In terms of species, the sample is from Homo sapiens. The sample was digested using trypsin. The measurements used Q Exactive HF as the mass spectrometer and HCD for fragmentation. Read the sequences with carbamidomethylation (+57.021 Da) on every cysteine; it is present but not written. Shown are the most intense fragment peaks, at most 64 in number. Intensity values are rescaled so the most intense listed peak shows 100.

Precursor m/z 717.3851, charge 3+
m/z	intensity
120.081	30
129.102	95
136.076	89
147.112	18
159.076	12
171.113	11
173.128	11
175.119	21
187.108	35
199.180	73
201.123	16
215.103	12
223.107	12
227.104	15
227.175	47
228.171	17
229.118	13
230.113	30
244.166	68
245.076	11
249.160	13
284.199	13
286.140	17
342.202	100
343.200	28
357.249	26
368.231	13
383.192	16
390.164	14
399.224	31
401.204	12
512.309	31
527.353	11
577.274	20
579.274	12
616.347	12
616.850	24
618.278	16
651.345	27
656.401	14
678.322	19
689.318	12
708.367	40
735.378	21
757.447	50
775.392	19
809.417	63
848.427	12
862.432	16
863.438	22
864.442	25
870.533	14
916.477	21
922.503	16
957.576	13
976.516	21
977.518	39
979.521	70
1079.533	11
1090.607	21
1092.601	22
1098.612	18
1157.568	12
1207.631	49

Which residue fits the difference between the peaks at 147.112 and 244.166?
The observed gap, 97.054, agrees with the residue mass of proline (P), 97.053.

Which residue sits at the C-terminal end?
K, lysine.

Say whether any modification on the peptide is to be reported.
No modification to report.

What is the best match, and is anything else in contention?
1. VKPEYLDAYNSLTEAVLPK: firm, 99%

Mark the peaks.
y1+ +K = 147.112, y2+ +P = 244.166, y3+ +L = 357.249, y5+ +AV = 527.353, y6+ +E = 656.401, y7+ +T = 757.447, y8+ +L = 870.533, y9+ +S = 957.576, b2+ +VK = 228.171, b8+ = 916.477, b9+ +Y = 1079.533, y1-H2O+ = 129.102, int. AVL = 284.199, int. PEY = 390.164, int. TEAV = 401.204, int. PEYLD = 618.278, int. PEYLDA = 689.318, Y immonium = 136.076

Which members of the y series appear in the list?
y1, y2, y3, y5, y6, y7, y8 and y9.

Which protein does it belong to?
Protein NipSnap homolog 1 (NIPSNAP1, Q9BPW8), residues 79 to 97.

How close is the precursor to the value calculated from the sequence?
With a calculated m/z of 717.3842, the error comes to +1.3 ppm.

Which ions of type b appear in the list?
b2, b8 and b9.